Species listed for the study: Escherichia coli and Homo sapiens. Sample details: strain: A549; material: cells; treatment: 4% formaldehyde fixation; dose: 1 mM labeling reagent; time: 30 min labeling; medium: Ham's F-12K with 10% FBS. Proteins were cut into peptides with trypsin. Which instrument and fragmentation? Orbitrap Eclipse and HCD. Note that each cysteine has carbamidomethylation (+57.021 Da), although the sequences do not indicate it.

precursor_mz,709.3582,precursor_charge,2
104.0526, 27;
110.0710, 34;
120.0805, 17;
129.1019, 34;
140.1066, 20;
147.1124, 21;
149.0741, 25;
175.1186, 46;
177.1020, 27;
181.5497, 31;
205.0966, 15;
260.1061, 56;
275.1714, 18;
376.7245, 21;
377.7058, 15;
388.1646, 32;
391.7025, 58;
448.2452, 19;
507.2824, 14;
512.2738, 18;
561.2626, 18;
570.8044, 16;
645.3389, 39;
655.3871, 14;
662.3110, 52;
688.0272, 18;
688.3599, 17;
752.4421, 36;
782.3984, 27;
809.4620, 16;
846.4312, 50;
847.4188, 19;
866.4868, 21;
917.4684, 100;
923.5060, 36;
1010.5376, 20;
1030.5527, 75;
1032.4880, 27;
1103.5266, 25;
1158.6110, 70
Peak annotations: immonium M (104.0526), y1 (175.1186), b2 (260.1061), b3 (388.1646), y4 (561.2626), y9-H2O²⁺ (570.8044), y5 (662.3110), y6 (846.4312), y7 (917.4684), y8 (1030.5527), y9 (1158.6110)
Best hit: MQQLAK[Propionyl]TQEER
How sure: 90%
Other candidates: none found
Elemental formula: C58H100N18O21S
Calculated monoisotopic mass: 1416.7031 Da
Precursor error: -0.9 ppm
Share of listed intensity explained: 44%
Bonds covered: 7 of 10
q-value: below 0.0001
Protein: Heat shock protein 75 kDa, mitochondrial (TRAP1, Q12931)
Taxon: Homo sapiens
Neutral mass: 1416.702 Da
Residues whose order the peaks leave open: M1-Q2, Q8-E10